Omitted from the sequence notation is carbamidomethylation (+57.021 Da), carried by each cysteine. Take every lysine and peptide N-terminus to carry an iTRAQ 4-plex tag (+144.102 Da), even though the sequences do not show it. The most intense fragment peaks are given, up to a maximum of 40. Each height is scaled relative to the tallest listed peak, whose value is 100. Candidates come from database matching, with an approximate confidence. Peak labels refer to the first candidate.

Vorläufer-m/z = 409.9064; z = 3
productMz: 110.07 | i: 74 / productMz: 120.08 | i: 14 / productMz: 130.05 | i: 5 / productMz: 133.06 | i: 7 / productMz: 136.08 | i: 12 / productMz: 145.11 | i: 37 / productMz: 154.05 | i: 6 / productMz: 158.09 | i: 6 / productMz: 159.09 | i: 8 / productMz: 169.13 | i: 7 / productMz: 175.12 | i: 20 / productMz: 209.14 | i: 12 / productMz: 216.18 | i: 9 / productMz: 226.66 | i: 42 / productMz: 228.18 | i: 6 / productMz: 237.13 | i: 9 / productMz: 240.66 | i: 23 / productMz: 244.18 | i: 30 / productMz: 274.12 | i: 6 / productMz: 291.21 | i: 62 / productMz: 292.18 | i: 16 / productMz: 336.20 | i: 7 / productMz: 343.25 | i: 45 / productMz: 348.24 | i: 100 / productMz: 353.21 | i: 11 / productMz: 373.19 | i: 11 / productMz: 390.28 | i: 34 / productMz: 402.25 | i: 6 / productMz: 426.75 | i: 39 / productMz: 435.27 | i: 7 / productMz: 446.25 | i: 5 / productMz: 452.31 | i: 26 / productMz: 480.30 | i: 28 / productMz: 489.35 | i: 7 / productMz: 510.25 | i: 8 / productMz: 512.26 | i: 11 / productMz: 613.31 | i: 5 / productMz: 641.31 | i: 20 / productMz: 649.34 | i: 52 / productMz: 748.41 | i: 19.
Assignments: y(1)+ +K at 291.21, y(2)+ +G at 348.24, y(5)+ +N[Ammonia-loss]GF at 649.34, y(6)+ +V at 748.41, b(1)+ +V at 244.18, b(2)+ +V at 343.25, b(3)+ +H at 480.30, b(3)++ at 240.66, a(1)+ at 216.18, a(3)+ at 452.31, internal-VH-CO at 209.14, internal-VH at 237.13, internal-VHV at 336.20, imm. H at 110.07, imm. F at 120.08, intact tag at 145.11
Best match: VVHVN[Ammonia-loss]GFGK, probability 65%
Measured neutral mass: 1226.697 Da

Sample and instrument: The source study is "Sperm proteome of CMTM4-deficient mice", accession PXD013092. The sample was prepared from Mus musculus. Sample conditions: material: sperm; itraq mix: Cmtm4 knockout and wild type. The digesting enzyme was trypsin. Tandem mass spectra were obtained on Q Exactive.